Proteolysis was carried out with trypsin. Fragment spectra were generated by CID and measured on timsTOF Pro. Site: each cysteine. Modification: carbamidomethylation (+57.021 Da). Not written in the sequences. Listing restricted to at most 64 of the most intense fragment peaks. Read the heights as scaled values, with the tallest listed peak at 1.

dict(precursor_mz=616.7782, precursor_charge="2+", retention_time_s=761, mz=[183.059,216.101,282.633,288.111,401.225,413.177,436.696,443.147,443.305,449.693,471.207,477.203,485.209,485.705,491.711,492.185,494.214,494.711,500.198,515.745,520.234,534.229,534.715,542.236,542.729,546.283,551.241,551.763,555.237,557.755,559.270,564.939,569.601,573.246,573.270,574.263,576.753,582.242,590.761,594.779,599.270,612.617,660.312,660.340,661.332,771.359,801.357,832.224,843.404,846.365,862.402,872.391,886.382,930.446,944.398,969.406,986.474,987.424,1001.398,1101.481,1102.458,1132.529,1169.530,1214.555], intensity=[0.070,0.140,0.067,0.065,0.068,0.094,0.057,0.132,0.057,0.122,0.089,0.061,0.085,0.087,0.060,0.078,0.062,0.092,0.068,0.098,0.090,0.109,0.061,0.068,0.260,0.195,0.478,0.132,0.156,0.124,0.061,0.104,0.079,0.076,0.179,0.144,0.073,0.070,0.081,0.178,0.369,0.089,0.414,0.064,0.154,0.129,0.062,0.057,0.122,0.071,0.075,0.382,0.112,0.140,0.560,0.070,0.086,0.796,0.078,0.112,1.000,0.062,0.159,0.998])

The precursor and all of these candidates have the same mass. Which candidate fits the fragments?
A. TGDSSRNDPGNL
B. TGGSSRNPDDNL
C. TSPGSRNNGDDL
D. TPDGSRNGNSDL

Option B. In terms of matched b and y ions, the counts are 3 for A, 9 for B, 1 for C and 2 for D.

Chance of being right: 99%
Ion assignments: y5 573.246, y7 843.404, y8 930.446, b3 216.101, b7 660.312, b9 872.391, b9(2+) 436.696, b10 987.424, b10(2+) 494.214, b11 1101.481, b11(2+) 551.241, y5-H2O 555.237, y11-NH3(2+) 557.755, b10-H2O 969.406, b10-H2O(2+) 485.209, b10-NH3(2+) 485.705, b11-H2O(2+) 542.236, b11-NH3(2+) 542.729